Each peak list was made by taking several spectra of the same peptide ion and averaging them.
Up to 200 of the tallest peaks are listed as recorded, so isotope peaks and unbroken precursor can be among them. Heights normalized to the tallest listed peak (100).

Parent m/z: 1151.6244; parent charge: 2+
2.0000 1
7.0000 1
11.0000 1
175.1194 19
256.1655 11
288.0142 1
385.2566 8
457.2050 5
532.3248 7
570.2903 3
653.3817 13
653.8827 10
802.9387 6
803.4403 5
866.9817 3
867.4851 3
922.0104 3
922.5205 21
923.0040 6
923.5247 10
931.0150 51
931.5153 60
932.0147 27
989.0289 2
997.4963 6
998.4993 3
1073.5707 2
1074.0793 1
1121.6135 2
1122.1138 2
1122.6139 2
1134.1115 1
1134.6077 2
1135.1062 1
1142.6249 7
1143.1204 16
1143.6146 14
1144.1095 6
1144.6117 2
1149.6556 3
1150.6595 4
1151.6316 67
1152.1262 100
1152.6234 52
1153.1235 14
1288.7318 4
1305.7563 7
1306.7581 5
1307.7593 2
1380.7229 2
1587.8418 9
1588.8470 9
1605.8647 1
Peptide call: AAIADGAKPSDLNRPGHVFPLR
Conf.: very likely
Elemental formula: C102H164N32O29
Calculated monoisotopic mass: 2301.2342 Da
Matched intensity: 94%
Taxon: Escherichia coli
Labelled peaks: p^2+ iso1 1152.1262, p^2+ 1151.6316, y(17)^2+ iso1 931.5153, p^2+ iso2 1152.6234, y(17)^2+ 931.0150, y(17)^2+ iso2 932.0147, y(8) 922.5205, y(1) 175.1194, p-NH3^2+ 1143.1204, p^2+ iso3 1153.1235, p-NH3^2+ iso1 1143.6146, y(11)^2+ 653.3817, b(3) 256.1655, y(8) iso1 923.5247, y(11)^2+ iso1 653.8827, y(14)-NH3 1587.8418, y(14)-NH3 iso1 1588.8470, y(3) 385.2566, p-H2O^2+ 1142.6249, y(11) 1305.7563, y(4) 532.3248, p-NH3^2+ iso2 1144.1095, b(11) 997.4963, y(14)^2+ 802.9387, y(11) iso1 1306.7581, y(14)^2+ iso1 803.4403, y(11)-NH3 1288.7318, y(17)-H2O^2+ 922.0104, b(11) iso1 998.4993, b(7) 570.2903, y(15)^2+ 866.9817, y(15)^2+ iso1 867.4851, p-NH3^2+ iso3 1144.6117, y(11) iso2 1307.7593, b(14) 1380.7229

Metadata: Origin (species): Escherichia coli. Ions fragmented via HCD.